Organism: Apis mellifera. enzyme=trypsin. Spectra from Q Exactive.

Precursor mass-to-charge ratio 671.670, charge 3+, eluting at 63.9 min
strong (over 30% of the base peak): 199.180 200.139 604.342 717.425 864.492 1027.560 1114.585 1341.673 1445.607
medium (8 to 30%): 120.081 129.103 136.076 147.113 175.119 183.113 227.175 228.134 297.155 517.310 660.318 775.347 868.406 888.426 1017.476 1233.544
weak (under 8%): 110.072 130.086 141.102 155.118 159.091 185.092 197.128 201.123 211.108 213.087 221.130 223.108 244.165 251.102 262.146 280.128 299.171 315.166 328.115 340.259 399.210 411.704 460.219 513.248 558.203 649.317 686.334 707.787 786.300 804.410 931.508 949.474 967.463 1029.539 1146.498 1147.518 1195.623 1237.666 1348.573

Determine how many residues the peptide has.
17 residues.

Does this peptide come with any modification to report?
No reportable modification.

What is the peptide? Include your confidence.
ILIIDPDSEELDFNHSR
ID confidence: 0.99
Competing matches: n/a

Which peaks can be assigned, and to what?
{"175.119": "y(1) +R", "262.146": "y(2) +S", "399.210": "y(3) +H", "513.248": "y(4) +N", "660.318": "y(5) +F", "775.347": "y(6) +D", "888.426": "y(7) +L", "1017.476": "y(8) +E", "1146.498": "y(9) +E", "1233.544": "y(10) +S", "1348.573": "y(11) +D", "1445.607": "y(12) +P", "227.175": "b(2) +IL", "340.259": "b(3) +I", "199.180": "a(2)", "328.115": "internal DPD", "558.203": "internal PDSEE", "110.072": "Imm-H", "120.081": "Imm-F"}

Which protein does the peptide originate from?
Dynein axonemal assembly factor 1 homolog (LOC413165, A0A7M7L3K1), residues 30 to 46.

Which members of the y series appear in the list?
y1, y2, y3, y4, y5, y6, y7, y8, y9, y10, y11 and y12.